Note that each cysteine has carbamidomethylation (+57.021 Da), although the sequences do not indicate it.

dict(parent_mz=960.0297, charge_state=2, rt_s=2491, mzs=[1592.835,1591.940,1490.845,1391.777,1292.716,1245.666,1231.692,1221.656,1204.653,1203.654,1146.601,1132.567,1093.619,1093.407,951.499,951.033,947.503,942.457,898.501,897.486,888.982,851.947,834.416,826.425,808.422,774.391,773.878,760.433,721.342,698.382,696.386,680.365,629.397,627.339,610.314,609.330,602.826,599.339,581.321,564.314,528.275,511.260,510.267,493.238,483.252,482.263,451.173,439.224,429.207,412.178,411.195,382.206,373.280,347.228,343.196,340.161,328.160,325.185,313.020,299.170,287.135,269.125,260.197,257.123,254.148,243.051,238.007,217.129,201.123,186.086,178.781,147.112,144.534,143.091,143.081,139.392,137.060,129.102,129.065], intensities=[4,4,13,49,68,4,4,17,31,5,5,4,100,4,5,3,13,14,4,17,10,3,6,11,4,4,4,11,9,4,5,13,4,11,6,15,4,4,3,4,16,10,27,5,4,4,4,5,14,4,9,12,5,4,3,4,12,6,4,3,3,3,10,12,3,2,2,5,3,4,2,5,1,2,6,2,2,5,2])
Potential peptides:
1. AAGQTVVAQPVHMQQLLK, confident
Chemical formula: C84H143N25O24S; Monoisotopic mass: 1918.0459 Da; Share of listed intensity explained: 75%; Organism: Homo sapiens; Measured neutral mass: 1918.045 Da; Order not shown by the fragments: G3-Q4, P10-V11
Assigned peaks: int AG 129.065, y1-H2O 129.102, b2 143.081, y1 147.112, int GQ 186.086, int TV 201.123, int QQ 257.123, y2 260.197, int GQT-H2O 269.125, int GQT 287.135, int VAQ 299.170, int QPV 325.185, b4 328.160, y3 373.280, b5-H2O 411.195, b5-NH3 412.178, b5 429.207, b6-H2O 510.267, b6 528.275, y10-NH3 2+ 602.826, b7-H2O 609.330, b7-NH3 610.314, b7 627.339, y5 629.397, b8-H2O 680.365, y12 2+ 696.386, b8 698.382, int PVHMQQ 721.342, y6 760.433, b15 2+ 773.878, b9-H2O 808.422, y16 2+ 888.982, y7 897.486, parent-H2O 2+ 951.033, parent-NH3 2+ 951.499, y9 1093.619, y10-NH3 1204.653, y10 1221.656, y11 1292.716, y12 1391.777, y13 1490.845

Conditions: Sample organism: Homo sapiens. enzyme=trypsin. Peptides were fragmented with HCD.